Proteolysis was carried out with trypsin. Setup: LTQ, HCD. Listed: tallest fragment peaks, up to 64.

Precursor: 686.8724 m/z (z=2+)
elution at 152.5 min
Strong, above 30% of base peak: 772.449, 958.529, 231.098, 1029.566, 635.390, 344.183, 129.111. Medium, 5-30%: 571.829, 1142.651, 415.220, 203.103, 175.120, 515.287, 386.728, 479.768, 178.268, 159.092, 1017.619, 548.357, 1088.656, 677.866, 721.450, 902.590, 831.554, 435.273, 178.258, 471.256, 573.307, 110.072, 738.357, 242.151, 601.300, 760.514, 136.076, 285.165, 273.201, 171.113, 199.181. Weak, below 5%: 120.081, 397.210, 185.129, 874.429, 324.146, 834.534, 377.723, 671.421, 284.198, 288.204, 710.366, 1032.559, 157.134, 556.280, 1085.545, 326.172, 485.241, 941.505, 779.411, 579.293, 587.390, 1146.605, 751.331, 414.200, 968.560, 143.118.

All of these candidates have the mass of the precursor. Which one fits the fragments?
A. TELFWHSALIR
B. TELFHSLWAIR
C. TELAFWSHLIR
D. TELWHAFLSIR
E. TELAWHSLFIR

(E)

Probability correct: 99%
Fragment matches: immonium H (110.072), immonium F (120.081), int(LA-CO) (157.134), immonium W (159.092), y1 (175.120), int(LA) (185.129), a2 (203.103), b2 (231.098), y2 (288.204), int(WH) (324.146), b3-H2O (326.172), b3 (344.183), y6-H2O++ (377.723), y6++ (386.728), b4-H2O (397.210), b4 (415.220), y3 (435.273), y7-NH3++ (471.256), y7++ (479.768), y8++ (515.287), y4 (548.357), y9++ (571.829), a5 (573.307), b5 (601.300), y5 (635.390), p-H2O++ (677.866), a6 (710.366), b6 (738.357), y6 (772.449), y7-NH3 (941.505), y7 (958.529), y8 (1029.566), b9 (1085.545), y9 (1142.651)